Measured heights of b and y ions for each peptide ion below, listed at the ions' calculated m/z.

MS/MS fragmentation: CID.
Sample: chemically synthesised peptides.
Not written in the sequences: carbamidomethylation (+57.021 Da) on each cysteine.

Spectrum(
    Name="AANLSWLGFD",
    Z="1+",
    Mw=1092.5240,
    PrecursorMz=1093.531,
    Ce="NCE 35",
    ions={370.2085: (20, "b4"), 451.2187: (40, "y4"), 457.2405: (10, "b5"), 637.2980: (130, "y5"), 643.3198: (170, "b6"), 724.3301: (80, "y6"), 756.4039: (450, "b7"), 813.4254: (230, "b8"), 837.4141: (30, "y7"), 951.4570: (80, "y8"), 960.4938: (999, "b9"), 1022.4942: (20, "y9")}
)

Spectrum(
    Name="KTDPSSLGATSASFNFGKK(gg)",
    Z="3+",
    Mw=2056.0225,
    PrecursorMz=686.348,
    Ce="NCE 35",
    ions={230.1499: (30, "b2"), 261.1557: (210, "y1"), 297.1739: (10, "y4++"), 345.1768: (180, "b3"), 354.1954: (40, "y5++"), 389.2507: (90, "y2"), 393.7032: (30, "b8++"), 427.7296: (60, "y6++"), 429.2218: (70, "b9++"), 442.2296: (40, "b4"), 446.2722: (480, "y3"), 471.2456: (200, "y7++"), 479.7456: (150, "b10++"), 506.7642: (60, "y8++"), 523.2617: (50, "b11++"), 529.2617: (40, "b5"), 550.2802: (430, "y9++"), 558.7802: (180, "b12++"), 593.3406: (679, "y4"), 600.8040: (110, "y10++"), 602.2962: (220, "b13++"), 616.2937: (80, "b6"), 636.3226: (70, "y11++"), 664.8333: (230, "y12++"), 675.8304: (90, "b14++"), 707.3835: (779, "y5"), 721.3754: (20, "y13++"), 729.3777: (190, "b7"), 732.8519: (190, "b15++"), 764.8914: (30, "y14++"), 786.3992: (110, "b8"), 806.3861: (380, "b16++"), 808.4073: (30, "y15++"), 834.8969: (60, "b17++"), 854.4519: (430, "y6"), 857.4363: (999, "b9"), 898.9443: (240, "b18++"), 914.4472: (210, "y17++"), 941.4839: (649, "y7"), 958.4840: (130, "b10"), 964.9711: (599, "y18++"), 1012.5211: (160, "y8"), 1045.5160: (100, "b11"), 1099.5531: (120, "y9"), 1116.5531: (140, "b12"), 1200.6007: (40, "y10"), 1203.5852: (80, "b13"), 1328.6593: (10, "y12"), 1350.6536: (20, "b14"), 1464.6965: (20, "b15"), 1668.7864: (10, "b17")}
)

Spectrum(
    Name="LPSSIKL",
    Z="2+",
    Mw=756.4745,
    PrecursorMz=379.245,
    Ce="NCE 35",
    ions={132.1019: (40, "y1"), 211.1441: (160, "b2"), 260.1969: (20, "y2"), 274.1761: (30, "y5++"), 298.1761: (10, "b3"), 313.6972: (50, "b6++"), 322.7025: (999, "y6++"), 373.2809: (20, "y3"), 460.3130: (30, "y4"), 498.2922: (40, "b5"), 547.3450: (350, "y5"), 626.3872: (100, "b6"), 644.3978: (280, "y6")}
)

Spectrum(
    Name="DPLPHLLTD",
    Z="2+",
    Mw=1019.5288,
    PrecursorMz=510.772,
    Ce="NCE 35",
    ions={213.0870: (70, "b2"), 235.0925: (340, "y2"), 326.1711: (410, "b3"), 337.1870: (10, "b6++"), 348.1765: (50, "y3"), 393.7291: (60, "b7++"), 404.7318: (300, "y7++"), 423.2238: (20, "b4"), 444.2529: (599, "b8++"), 453.2582: (210, "y8++"), 461.2606: (80, "y4"), 560.2827: (80, "b5"), 598.3195: (40, "y5"), 673.3668: (110, "b6"), 695.3723: (999, "y6"), 786.4509: (679, "b7"), 808.4564: (180, "y7"), 887.4985: (220, "b8")}
)

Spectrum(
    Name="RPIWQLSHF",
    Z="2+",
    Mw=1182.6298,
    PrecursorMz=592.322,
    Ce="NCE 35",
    ions={254.1611: (30, "b2"), 303.1452: (200, "y2"), 341.1952: (10, "b5++"), 367.2452: (40, "b3"), 390.1772: (120, "y3"), 397.7372: (20, "b6++"), 441.2532: (30, "b7++"), 465.7452: (10, "y7++"), 503.2613: (50, "y4"), 509.7827: (999, "b8++"), 514.2716: (40, "y8++"), 553.3245: (70, "b4"), 631.3198: (20, "y5"), 681.3831: (110, "b5"), 794.4672: (310, "b6"), 817.3992: (40, "y6"), 881.4992: (539, "b7"), 930.4832: (10, "y7"), 1018.5581: (250, "b8"), 1027.5360: (60, "y8")}
)

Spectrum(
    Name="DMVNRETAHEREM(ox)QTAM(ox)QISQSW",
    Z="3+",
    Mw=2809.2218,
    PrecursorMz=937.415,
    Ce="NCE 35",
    ions={292.1292: (50, "y2"), 420.1878: (10, "y3"), 507.2198: (60, "y4"), 527.7404: (20, "b9++"), 592.2617: (20, "b10++"), 620.3038: (20, "y5"), 670.3122: (30, "b11++"), 734.8335: (50, "b12++"), 745.3298: (20, "b6"), 748.3624: (40, "y6"), 808.3512: (70, "b13++"), 846.3774: (30, "b7"), 872.3805: (120, "b14++"), 878.8851: (20, "y14++"), 895.3978: (50, "y7"), 917.4146: (80, "b8"), 922.9044: (70, "b15++"), 958.4229: (170, "b16++"), 966.4349: (20, "y8"), 982.9331: (20, "y16++"), 1031.9406: (240, "b17++"), 1033.4569: (90, "y17++"), 1054.4735: (20, "b9"), 1067.4827: (20, "y9"), 1095.9698: (280, "b18++"), 1097.9783: (20, "y18++"), 1152.5120: (999, "b19++"), 1183.5160: (20, "b10"), 1196.0280: (210, "b20++"), 1260.0573: (370, "b21++"), 1303.5732: (30, "b22++")}
)

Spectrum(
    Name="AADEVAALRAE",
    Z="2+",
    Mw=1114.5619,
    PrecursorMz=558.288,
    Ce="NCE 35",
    ions={219.0975: (310, "y2"), 258.1085: (60, "b3"), 315.6821: (20, "y6++"), 375.1987: (989, "y3"), 387.1510: (90, "b4"), 449.2431: (310, "b9++"), 484.7616: (230, "b10++"), 486.2195: (460, "b5"), 487.2511: (150, "y9++"), 488.2827: (450, "y4"), 522.7697: (20, "y10++"), 628.2937: (350, "b7"), 630.3569: (919, "y6"), 729.4254: (180, "y7"), 741.3777: (709, "b8"), 858.4680: (40, "y8"), 897.4789: (999, "b9"), 968.5160: (250, "b10"), 973.4949: (60, "y9")}
)

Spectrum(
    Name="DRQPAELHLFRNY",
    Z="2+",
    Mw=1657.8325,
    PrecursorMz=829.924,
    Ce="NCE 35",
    ions={272.1353: (20, "b2"), 400.1939: (20, "b3"), 452.2252: (10, "y3"), 474.2383: (30, "b8++"), 568.2838: (10, "b5"), 599.2936: (20, "y4"), 604.3146: (20, "b10++"), 630.3302: (20, "y10++"), 682.3651: (60, "b11++"), 697.3264: (90, "b6"), 712.3777: (20, "y5"), 739.3866: (100, "b12++"), 772.4100: (999, "y12++"), 810.4105: (30, "b7"), 849.4366: (30, "y6"), 947.4694: (20, "b8"), 962.5207: (90, "y7"), 1060.5535: (40, "b9"), 1091.5632: (10, "y8"), 1207.6218: (10, "b10"), 1259.6531: (60, "y10"), 1387.7117: (30, "y11")}
)